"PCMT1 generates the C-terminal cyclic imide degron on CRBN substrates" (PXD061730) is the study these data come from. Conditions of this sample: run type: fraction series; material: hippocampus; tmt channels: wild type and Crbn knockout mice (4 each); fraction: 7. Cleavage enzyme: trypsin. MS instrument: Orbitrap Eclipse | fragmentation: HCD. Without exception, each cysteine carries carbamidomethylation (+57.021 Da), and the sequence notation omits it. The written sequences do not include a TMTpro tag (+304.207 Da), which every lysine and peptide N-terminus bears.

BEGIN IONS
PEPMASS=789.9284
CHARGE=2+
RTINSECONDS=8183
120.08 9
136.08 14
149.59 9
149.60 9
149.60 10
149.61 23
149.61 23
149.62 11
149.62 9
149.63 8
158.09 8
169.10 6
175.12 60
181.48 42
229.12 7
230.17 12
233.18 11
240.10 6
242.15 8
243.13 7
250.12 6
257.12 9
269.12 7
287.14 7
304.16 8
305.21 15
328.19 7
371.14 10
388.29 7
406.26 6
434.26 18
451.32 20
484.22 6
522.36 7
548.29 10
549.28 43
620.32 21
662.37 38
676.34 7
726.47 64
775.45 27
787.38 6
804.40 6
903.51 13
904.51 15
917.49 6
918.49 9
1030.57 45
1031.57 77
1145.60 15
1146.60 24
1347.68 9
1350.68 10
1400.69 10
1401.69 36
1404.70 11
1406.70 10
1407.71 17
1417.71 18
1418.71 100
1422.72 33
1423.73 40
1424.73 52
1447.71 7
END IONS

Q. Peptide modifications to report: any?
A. None to report.

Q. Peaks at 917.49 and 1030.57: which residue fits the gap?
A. With a residue mass of 113.08, leucine or isoleucine (L/I) matches the gap of 113.08.

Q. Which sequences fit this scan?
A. EDLLQQMLER
Match confidence: almost certain, 99%
Alternatives: none in contention

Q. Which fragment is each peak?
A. {"1031.57": "b6", "175.12": "y1", "1030.57": "y8", "549.28": "b2", "662.37": "b3", "775.45": "b4", "434.26": "b1", "305.21": "tag ion", "1145.60": "y9", "904.51": "b5 13C", "903.51": "b5", "548.29": "y4", "158.09": "y1-NH3", "304.16": "y2", "676.34": "y5", "287.14": "y2-NH3", "804.40": "y6", "917.49": "y7", "406.26": "a1", "787.38": "y6-NH3"}